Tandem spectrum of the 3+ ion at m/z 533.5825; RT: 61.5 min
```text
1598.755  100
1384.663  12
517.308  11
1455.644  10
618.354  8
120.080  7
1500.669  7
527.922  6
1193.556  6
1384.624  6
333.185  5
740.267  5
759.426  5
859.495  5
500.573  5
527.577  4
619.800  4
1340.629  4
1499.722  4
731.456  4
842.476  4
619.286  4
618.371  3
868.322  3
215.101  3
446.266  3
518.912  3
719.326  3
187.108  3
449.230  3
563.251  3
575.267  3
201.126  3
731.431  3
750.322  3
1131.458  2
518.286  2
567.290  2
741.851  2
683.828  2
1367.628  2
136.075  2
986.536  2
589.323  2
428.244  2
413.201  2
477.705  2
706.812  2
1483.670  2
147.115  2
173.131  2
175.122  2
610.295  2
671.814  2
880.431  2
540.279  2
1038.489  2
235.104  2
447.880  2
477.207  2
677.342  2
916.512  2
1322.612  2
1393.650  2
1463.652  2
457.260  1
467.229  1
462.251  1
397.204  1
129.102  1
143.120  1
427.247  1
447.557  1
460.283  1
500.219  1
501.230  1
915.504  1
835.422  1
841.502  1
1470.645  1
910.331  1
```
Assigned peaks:
mz,ion
175.122,y1
333.185,y3
446.266,y4
517.308,y5
618.354,y6
731.431,y7
859.495,y8
619.286,y11^2
413.201,y11^3
1384.663,y12
215.101,b2
740.267,b6
868.322,b7
1367.628,b12
841.502,y8-H2O
842.476,y8-NH3
610.295,y11-H2O^2
683.828,y12-H2O^2
187.108,a2
527.577,parent-H2O^3
527.922,parent-NH3^3
120.080,imm F
Best candidate: VDFPQDQLTALTGR plus a calcium ion in place of two protons (+37.947 Da), site not determined
Confidence: probable
Runners-up: n/a
Precursor neutral mass: 1597.726 Da

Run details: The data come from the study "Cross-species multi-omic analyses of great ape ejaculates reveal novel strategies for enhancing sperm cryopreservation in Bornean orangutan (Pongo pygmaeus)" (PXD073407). Organisms in this study: Pan troglodytes and Pongo pygmaeus. Recorded for this sample: material: sperm cells. Peptides were produced with trypsin as the protease. For these measurements the instrument was Orbitrap Fusion.